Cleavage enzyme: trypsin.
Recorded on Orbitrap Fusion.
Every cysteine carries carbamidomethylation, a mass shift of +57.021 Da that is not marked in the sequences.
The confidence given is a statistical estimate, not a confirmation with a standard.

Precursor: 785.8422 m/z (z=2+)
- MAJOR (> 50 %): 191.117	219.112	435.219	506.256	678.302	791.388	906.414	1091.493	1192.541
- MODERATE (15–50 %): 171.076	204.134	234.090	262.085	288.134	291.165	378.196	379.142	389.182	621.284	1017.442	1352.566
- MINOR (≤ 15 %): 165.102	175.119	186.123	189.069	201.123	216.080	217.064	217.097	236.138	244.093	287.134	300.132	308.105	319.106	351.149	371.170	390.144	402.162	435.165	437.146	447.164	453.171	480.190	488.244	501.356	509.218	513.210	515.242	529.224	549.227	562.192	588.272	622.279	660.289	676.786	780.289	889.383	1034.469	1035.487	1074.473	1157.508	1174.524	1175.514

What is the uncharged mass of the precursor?
A neutral mass of 1569.670 Da follows from (m/z − 1.00728) × 2.

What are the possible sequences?
  AFCTGQDLGDAGSSGK [99%]

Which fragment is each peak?
186.123 -> y2-H2O; 191.117 -> a2; 204.134 -> y2; 219.112 -> b2; 234.090 -> int. CT-CO; 244.093 -> int. QD; 262.085 -> int. CT; 287.134 -> int. TGQ; 291.165 -> y3; 308.105 -> int. FC; 319.106 -> int. CTG; 351.149 -> a3; 378.196 -> y4; 379.142 -> b3; 402.162 -> int. TGQD; 435.219 -> y5; 447.164 -> int. CTGQ; 480.190 -> b4; 488.244 -> y6-H2O; 506.256 -> y6; 621.284 -> y7; 660.289 -> y8-H2O; 676.786 -> y14²⁺; 678.302 -> y8; 780.289 -> b7; 791.388 -> y9; 889.383 -> y10-NH3; 906.414 -> y10; 1017.442 -> y11-NH3; 1034.469 -> y11; 1074.473 -> y12-NH3; 1091.493 -> y12; 1174.524 -> y13-H2O; 1175.514 -> y13-NH3; 1192.541 -> y13; 1352.566 -> y14

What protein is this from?
Enoyl-CoA hydratase/isomerase family protein (SPO1882, Q5LS86, Ruegeria pomeroyi), residues 58 to 73.

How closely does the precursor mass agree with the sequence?
Against the calculated m/z of 785.8437, the error is -2.0 ppm.

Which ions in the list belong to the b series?
b2, b3, b4 and b7.

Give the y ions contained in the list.
y2, y3, y4, y5, y6, y7, y8, y9, y10, y11, y12, y13 and y14.